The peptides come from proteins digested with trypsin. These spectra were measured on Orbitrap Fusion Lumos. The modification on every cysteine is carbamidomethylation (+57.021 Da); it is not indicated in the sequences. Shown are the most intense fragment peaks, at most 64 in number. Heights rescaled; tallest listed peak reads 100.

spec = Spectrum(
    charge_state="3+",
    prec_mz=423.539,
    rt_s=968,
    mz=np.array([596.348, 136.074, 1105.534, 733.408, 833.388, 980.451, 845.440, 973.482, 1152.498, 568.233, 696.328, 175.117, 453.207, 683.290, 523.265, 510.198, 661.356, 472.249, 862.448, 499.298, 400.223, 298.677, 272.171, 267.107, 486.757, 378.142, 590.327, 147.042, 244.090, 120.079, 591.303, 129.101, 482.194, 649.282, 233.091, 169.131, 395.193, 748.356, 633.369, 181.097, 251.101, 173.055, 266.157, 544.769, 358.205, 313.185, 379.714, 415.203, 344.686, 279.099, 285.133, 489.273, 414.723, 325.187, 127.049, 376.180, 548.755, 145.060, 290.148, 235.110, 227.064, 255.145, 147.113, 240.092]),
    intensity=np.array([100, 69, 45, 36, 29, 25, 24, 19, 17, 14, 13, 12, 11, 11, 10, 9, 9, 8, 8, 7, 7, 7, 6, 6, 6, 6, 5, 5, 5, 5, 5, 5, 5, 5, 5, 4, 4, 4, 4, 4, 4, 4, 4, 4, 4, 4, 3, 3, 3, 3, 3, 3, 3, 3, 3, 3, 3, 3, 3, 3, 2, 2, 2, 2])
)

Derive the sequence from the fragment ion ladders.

Since the precursor at m/z 423.539 has charge 3+, its neutral mass is 1267.595 Da.

y ladder, read from the C-terminal end, beginning with water plus a proton (19.018):
y1 175.117: +156.099 = R
y2 272.171: +97.054 = P
y3 400.223: +128.052 = Q
y4 499.298: +99.075 = V
y5 596.348: +97.050 = P
y6 733.408: +137.060 = H
y7 862.448: +129.040 = E
y9 1105.534: +243.086 = possibly D + Q, or E + N, or G + W
What remains between the final y ion and the whole peptide (MH+)? 163.07 = Y

These singly charged ions give only part of the sequence: Y[243.086]EHPVQPR.

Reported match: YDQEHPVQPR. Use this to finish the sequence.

243.086 = DQ (calculated 243.086)
The peptide's calculated mass is 1267.595 Da.

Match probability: 0.99
Identified fragments: y1 = 175.117; y2 = 272.171; y3 = 400.223; y4 = 499.298; y5 = 596.348; y5++ = 298.677; y6 = 733.408; y7 = 862.448; y9 = 1105.534; b2 = 279.099; y2-NH3 = 255.145; y8-NH3 = 973.482; y8-H2O++ = 486.757; a2 = 251.101; int. DQ = 244.090; int. EH = 267.107; int. PVQ = 325.187; Y immonium = 136.074